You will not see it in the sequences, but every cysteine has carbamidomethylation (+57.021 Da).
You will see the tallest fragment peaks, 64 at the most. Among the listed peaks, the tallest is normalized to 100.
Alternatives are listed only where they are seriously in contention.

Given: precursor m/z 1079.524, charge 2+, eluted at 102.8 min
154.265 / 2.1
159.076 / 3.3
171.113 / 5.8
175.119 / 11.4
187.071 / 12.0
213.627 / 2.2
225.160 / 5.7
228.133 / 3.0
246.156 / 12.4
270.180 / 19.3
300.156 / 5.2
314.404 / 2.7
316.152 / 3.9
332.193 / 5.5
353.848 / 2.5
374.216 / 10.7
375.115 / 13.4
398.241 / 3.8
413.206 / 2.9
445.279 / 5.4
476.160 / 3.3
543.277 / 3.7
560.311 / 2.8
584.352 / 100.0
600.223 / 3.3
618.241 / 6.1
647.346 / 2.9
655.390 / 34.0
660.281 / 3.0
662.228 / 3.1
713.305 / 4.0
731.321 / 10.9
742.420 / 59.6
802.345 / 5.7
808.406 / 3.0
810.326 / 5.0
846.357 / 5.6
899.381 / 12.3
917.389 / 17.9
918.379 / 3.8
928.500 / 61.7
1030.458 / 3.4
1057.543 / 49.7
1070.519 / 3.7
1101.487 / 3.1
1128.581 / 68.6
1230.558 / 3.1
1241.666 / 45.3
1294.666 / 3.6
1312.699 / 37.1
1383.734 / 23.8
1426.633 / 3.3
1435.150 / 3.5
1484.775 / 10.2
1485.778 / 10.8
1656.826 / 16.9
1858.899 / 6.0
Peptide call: DALN[Deamidated]SGDTAALAEWSAPIQAR
Probability correct: 0.98
Calculated monoisotopic mass: 2157.0338 Da; Backbone bonds with an ion: 16 of 20; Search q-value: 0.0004; Protein: 5-methyltetrahydropteroyltriglutamate--homocysteine methyltransferase (metE, Q8X8L5); Residues: 361-381; Organism: Escherichia coli; Order taken from the database: D1-A2, N4-S5, G6-D7, P17-I18
Assignments:
175.119: y1
246.156: y2
374.216: y3
584.352: y5
655.390: y6
742.420: y7
928.500: y8
1057.543: y9
1128.581: y10
1241.666: y11
1312.699: y12
1383.734: y13
1484.775: y14
1656.826: y16
1858.899: y18
187.071: b2
300.156: b3
846.357: b9
917.389: b10
1030.458: b11
1230.558: b13
899.381: b10-H2O
159.076: a2
1070.519: precursor-H2O²⁺
316.152: int(LN[Deamidated]S)
375.115: int(N[Deamidated]SGD)
1485.778: y14+i

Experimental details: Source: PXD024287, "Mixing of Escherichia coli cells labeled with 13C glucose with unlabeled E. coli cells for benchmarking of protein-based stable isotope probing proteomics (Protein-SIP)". Sample from Escherichia coli. Benchmark for protein-based stable isotope probing (Protein-SIP) algorithms. Escherichia coli was grown to near-complete labeling on M9 glucose in which 1% or 10% of the glucose was single-carbon (13C2) or fully labeled (13C1-6) 13C glucose, in triplicate cultures. Labeled cells were then mixed with unlabeled cells at fixed ratios (50% to 99% unlabeled) to test quantification of partial labeling. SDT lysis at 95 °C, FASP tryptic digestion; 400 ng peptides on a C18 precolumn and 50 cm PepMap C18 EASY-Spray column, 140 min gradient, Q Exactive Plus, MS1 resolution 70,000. Sample details: strain: K-12; material: cell pellet; medium: M9 minimal medium with glucose. Peptides were produced with trypsin as the protease. The mass spectrometer used was Q Exactive Plus, with HCD as the fragmentation method.